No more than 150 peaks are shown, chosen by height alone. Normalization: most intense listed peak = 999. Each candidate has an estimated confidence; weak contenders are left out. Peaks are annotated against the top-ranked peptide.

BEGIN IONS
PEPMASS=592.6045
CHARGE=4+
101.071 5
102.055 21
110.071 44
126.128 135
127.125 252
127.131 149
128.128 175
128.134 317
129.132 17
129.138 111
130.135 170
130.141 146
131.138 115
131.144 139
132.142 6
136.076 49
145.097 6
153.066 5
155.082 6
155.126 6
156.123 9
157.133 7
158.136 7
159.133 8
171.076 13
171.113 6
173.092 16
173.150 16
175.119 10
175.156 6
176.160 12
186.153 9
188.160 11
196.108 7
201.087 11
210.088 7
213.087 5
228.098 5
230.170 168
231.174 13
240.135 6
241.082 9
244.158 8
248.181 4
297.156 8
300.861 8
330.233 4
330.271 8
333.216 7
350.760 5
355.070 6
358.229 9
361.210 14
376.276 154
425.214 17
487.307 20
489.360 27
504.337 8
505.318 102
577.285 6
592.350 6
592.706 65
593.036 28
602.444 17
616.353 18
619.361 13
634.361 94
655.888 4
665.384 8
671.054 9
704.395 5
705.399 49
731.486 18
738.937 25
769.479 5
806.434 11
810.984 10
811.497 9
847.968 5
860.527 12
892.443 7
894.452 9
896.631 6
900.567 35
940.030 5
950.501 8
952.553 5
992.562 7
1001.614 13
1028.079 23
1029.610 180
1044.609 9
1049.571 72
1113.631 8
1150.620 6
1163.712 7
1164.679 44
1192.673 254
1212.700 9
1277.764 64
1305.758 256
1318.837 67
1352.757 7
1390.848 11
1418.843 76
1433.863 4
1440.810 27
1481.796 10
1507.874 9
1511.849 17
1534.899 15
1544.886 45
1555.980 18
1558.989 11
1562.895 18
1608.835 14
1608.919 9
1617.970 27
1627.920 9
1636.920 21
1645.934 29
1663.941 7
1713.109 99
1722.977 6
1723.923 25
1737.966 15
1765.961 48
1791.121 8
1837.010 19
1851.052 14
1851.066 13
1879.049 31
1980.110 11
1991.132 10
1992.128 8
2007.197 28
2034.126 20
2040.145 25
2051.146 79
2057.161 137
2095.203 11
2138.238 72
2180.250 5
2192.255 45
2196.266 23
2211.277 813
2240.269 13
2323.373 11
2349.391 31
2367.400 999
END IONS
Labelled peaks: 102.055 -> imm(E) | 126.128 -> reporter | 127.125 -> reporter | 127.131 -> reporter | 128.128 -> reporter | 128.134 -> reporter | 129.132 -> reporter | 129.138 -> reporter | 130.135 -> reporter | 130.141 -> reporter | 131.138 -> reporter | 131.144 -> reporter | 132.142 -> reporter M+1 | 230.170 -> intact tag | 231.174 -> intact tag M+1 | 333.216 -> a1 | 361.210 -> b1 | 376.276 -> y1 | 489.360 -> y2 | 577.285 -> b3 | 602.444 -> y3 | 731.486 -> y4 | 860.527 -> y5 | 940.030 -> b10 2+ | 1049.571 -> b5 | 1150.620 -> b6 | 1318.837 -> y7 | 1433.863 -> y8 | 1507.874 -> b7 | 1608.919 -> a8 | 1636.920 -> b8 | 1737.966 -> a9 | 1765.961 -> b9 | 1791.121 -> y9 | 1851.052 -> a10 | 1879.049 -> b10 | 2007.197 -> y11 | 2367.400 -> p
Shortlist:
1) [TMT6plex]-MSEK[TMT6plex]DTK[TMT6plex]EEILK[TMT6plex] 0.90
Modified residues: a TMT 6/10/11-plex tag on the N-terminus, a TMT 6/10/11-plex tag on K4, a TMT 6/10/11-plex tag on K7 and a TMT 6/10/11-plex tag on K12; Molecular formula: C93[13C]16H187N19[15N]4O31S; Mass error: -0.6 ppm; Stretches of unproven order: S2-E3

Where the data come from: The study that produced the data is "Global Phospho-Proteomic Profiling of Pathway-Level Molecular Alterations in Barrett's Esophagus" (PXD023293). Organism(s): Homo sapiens. The protein sample was treated with trypsin for digestion. These spectra were measured on Q Exactive HF-X. These are deconvoluted peaks, so an ion of higher charge, the precursor included, can appear at its 1+ m/z.